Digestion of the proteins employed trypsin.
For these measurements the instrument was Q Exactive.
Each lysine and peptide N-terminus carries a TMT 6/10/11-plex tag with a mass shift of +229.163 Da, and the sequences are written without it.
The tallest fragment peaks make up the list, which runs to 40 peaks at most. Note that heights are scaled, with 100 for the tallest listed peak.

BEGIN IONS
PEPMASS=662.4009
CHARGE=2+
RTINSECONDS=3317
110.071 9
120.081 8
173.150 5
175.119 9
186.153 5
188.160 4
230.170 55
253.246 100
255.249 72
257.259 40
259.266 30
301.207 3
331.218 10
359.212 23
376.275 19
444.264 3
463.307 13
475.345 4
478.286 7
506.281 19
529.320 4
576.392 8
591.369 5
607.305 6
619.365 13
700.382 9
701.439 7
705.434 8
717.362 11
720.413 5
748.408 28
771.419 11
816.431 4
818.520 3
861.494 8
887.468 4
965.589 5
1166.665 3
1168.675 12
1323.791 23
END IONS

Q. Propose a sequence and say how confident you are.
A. {"EFIEISK": 0.98}

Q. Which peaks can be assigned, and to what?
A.
y1: 376.275
y2: 463.307
y3: 576.392
y4: 705.434
y5: 818.520
y6: 965.589
b1: 359.212
b2: 506.281
b3: 619.365
b4: 748.408
b5: 861.494
a1: 331.218
a2: 478.286
a3: 591.369
a4: 720.413
parent: 1323.791
Imm-F: 120.081
cleaved tag: 230.170

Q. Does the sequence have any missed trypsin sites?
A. Count: 0.

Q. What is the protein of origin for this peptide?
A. phosphoenolpyruvate carboxylase (KIW84_044165, A0A9D5ASN8, Pisum sativum), residues 967 to 973; the same sequence is also encoded elsewhere (other genes: 3).